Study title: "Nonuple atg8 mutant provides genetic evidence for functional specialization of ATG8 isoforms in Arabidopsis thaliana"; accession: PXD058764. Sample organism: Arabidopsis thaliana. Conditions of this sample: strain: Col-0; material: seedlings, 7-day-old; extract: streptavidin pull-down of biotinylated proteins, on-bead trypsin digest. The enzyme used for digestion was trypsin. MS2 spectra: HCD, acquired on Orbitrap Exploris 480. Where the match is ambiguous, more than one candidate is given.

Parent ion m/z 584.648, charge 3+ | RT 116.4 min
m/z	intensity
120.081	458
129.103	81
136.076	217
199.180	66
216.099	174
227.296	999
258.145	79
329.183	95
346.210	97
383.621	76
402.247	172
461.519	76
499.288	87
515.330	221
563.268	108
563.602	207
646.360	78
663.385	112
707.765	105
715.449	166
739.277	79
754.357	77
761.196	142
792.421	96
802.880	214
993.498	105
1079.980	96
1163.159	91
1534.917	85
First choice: NTLLGFLGGSEGLFAQK (almost certain, 99%)
PTMs: none
Monoisotopic mass: 1750.9254 Da
Share of listed intensity explained: 31%
Cleavages seen: 8 of 16
Precursor neutral mass: 1750.922 Da
Stretches of unproven order: N1-T2, L4-G5, G8-S10, G12-F14, A15-K17
Annotation: 120.081 (F immonium) | 129.103 (y1-18) | 216.099 (b2) | 258.145 (y2-17) | 329.183 (b3) | 346.210 (y3) | 499.288 (b5) | 646.360 (b6) | 663.385 (y6) | 792.421 (y7) | 993.498 (y10)